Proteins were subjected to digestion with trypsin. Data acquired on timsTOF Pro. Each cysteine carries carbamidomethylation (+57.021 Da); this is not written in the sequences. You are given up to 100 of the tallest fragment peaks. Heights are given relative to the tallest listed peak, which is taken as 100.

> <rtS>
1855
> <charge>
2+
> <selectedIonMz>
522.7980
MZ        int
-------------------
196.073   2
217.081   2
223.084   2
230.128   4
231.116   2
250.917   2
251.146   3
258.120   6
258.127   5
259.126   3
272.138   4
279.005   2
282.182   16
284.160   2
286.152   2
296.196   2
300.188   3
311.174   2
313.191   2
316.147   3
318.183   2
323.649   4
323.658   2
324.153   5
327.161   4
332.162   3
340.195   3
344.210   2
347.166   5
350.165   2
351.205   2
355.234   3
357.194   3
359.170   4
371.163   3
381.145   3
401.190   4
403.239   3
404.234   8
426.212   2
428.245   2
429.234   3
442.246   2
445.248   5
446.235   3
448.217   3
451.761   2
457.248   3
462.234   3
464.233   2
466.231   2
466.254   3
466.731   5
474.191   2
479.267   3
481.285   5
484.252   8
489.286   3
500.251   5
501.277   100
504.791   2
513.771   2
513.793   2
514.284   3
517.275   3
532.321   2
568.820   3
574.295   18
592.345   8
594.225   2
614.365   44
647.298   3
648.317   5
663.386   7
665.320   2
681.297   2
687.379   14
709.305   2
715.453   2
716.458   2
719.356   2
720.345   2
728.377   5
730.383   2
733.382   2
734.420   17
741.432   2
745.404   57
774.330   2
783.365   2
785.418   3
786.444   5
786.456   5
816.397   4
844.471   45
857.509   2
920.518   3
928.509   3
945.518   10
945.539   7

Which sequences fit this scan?
VTVMIPTQR, probability 99%

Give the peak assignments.
501.277: y4, 251.146: y4++, 614.365: y5, 745.404: y6, 844.471: y7, 945.518: y8, 300.188: b3, 286.152: y2-NH3, 484.252: y4-NH3, 728.377: y6-NH3, 282.182: b3-H2O, 513.793: prec-H2O++, 514.284: prec-NH3++, 231.116: int VM, 332.162: int TVM, 445.248: int TVMI
Likely interfering peptide: WAVLGANGAGK (2+), giving 357.194: b3, 446.235: y5, 517.275: y6, 574.295: y7, 687.379: y8, 786.444: y9